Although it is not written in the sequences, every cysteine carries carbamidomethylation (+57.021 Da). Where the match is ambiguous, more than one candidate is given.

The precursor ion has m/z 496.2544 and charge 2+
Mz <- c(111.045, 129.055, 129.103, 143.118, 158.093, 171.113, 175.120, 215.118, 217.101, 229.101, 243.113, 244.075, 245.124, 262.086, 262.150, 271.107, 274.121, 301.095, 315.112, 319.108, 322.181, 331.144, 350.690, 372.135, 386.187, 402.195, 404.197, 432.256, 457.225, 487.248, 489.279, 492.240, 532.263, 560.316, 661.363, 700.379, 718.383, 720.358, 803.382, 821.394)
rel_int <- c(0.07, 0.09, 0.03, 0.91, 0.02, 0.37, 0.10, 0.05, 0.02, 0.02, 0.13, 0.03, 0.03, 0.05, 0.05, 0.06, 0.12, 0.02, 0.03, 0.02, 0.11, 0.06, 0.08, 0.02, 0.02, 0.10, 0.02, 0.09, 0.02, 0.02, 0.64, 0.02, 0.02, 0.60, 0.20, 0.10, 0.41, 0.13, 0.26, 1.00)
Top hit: LCGTAGGISR (very high)
Calculated monoisotopic mass: 990.4917 Da
Error: +2.6 ppm
Bond coverage: 7 of 9
Source protein: Keratin, type I cuticular Ha6 (KRT36, O76013)
Order not fixed by the main ion series: L1-C2, G7-I8
Ions assigned:
175.120,y1
262.150,y2
432.256,y4
489.279,y5
560.316,y6
661.363,y7
718.383,y8
274.121,b2
331.144,b3
158.093,y1-NH3
245.124,y2-NH3
322.181,y7-H2O++
700.379,y8-H2O
350.690,y8-H2O++
487.248,prec-H2O++
143.118,GI-CO internal
171.113,GI internal
301.095,CGT-H2O internal
319.108,CGT internal

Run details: In terms of species, the sample is from Homo sapiens. Peptide fragmentation: HCD.